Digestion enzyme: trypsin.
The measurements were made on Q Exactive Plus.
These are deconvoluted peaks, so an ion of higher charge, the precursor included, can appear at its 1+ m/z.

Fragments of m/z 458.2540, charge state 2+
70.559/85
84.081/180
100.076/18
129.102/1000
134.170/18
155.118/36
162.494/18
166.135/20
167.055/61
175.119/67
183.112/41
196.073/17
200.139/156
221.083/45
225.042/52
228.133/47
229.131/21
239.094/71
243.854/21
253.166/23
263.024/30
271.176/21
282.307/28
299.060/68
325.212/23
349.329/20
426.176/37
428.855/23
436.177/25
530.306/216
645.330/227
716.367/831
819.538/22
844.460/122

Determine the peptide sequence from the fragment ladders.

The precursor, m/z 458.2540 with charge state 2+, has neutral mass 914.493 Da.

y fragments, read from the C-terminus, starting with one water and one proton (19.018):
y1 175.119: +156.101 = R
y(n) 530.306: +355.187 = an unresolved gap
y(n) 645.330: +115.024 = D
y(n) 716.367: +71.037 = A
y(n) 844.460: +128.093 = K
From: last y ion; to: whole peptide (MH+); difference: 71.04 = A

b ladder (N-terminus first), start = proton (1.007):
b2 200.139: +199.132 = a gap, perhaps A + K
b3 271.176: +71.037 = A

Result: AKAD[gap 355.187]R, incomplete where a mass is shown.

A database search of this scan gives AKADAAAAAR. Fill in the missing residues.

Gap 355.187 -> AAAAA (355.186)
Its calculated mass is 914.493 Da, and the precursor gives 914.493.

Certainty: 99%
Labelled peaks:
y1: 175.119
y6: 530.306
y7: 645.330
y8: 716.367
y9: 844.460
b2: 200.139
b3: 271.176
y2-NH3: 229.131
b2-NH3: 183.112
b3-H2O: 253.166
imm. K-NH3: 84.081